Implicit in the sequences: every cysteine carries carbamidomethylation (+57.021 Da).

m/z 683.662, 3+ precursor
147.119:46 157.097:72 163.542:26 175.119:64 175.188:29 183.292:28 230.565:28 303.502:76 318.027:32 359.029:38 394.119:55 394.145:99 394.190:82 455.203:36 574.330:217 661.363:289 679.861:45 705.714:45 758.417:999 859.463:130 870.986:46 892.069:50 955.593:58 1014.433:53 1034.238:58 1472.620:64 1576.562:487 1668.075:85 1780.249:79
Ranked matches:
- VGSM(+15.99)DNERDGITPSGTLQR (0.90)
Formula: C81H137N27O33S
Theoretical neutral mass: 2047.9593 Da
Intensity explained: 52%
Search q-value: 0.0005
Matched peaks: 157.097 -> b2, 175.119 -> y1, 574.330 -> y5, 661.363 -> y6, 758.417 -> y7, 859.463 -> y8

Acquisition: Sample source (organism): Schistosoma mansoni. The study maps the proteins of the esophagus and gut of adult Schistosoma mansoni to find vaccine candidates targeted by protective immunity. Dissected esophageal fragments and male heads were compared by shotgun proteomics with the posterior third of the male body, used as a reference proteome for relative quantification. Enzyme used for proteolysis: trypsin.